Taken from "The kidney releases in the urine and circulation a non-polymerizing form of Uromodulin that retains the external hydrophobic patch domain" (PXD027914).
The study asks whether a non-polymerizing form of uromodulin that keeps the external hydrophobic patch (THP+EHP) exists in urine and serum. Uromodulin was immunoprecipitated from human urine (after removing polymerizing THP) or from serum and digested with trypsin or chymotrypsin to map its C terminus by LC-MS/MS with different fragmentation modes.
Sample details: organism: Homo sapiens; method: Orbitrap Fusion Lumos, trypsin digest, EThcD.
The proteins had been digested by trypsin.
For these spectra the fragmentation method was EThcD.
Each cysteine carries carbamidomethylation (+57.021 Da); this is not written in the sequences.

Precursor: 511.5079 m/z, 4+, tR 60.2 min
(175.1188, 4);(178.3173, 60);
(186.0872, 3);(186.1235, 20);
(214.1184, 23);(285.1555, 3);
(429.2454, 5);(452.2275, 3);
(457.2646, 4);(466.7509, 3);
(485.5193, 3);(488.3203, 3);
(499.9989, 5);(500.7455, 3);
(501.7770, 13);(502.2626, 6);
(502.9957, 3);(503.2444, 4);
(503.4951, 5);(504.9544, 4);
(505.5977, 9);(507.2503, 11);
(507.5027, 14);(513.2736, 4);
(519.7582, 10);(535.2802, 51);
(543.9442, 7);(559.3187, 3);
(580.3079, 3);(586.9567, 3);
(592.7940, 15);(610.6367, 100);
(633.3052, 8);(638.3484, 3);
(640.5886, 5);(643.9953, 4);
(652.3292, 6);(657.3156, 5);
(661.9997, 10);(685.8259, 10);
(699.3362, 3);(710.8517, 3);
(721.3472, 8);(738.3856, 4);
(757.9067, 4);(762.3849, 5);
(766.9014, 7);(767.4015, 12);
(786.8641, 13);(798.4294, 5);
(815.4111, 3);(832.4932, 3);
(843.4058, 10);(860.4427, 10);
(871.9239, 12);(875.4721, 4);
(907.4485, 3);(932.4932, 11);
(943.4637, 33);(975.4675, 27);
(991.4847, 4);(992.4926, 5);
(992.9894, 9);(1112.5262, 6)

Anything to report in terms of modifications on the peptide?
Nope.

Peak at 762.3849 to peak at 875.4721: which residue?
Delta = 113.0872; match: leucine or isoleucine (L/I) (residue mass 113.0841).

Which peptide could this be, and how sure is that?
NVAEPPHLGHDEGAMLTVR, almost certain, 99%

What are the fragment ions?
175.1188 (y1), 186.1235 (a2), 214.1184 (b2), 285.1555 (b3), 466.7509 (c9²⁺), 488.3203 (y4), 507.2503 (p-NH3⁴⁺), 507.5027 (p-NH3⁴⁺ isotope), 535.2802 (c10²⁺), 543.9442 (y15³⁺), 586.9567 (y16³⁺), 592.7940 (c11²⁺), 610.6367 (y17³⁺), 657.3156 (c12²⁺), 685.8259 (c13²⁺), 721.3472 (c14²⁺), 762.3849 (c7), 786.8641 (c15²⁺), 815.4111 (y15²⁺), 843.4058 (c16²⁺), 860.4427 (z8), 871.9239 (z16²⁺), 875.4721 (c8), 907.4485 (z17²⁺), 932.4932 (c9), 943.4637 (c18²⁺), 975.4675 (z9), 991.4847 (y9), 1112.5262 (z10)

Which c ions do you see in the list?
c7, c8, c9, c10, c11, c12, c13, c14, c15, c16 and c18.

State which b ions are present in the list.
b2 and b3.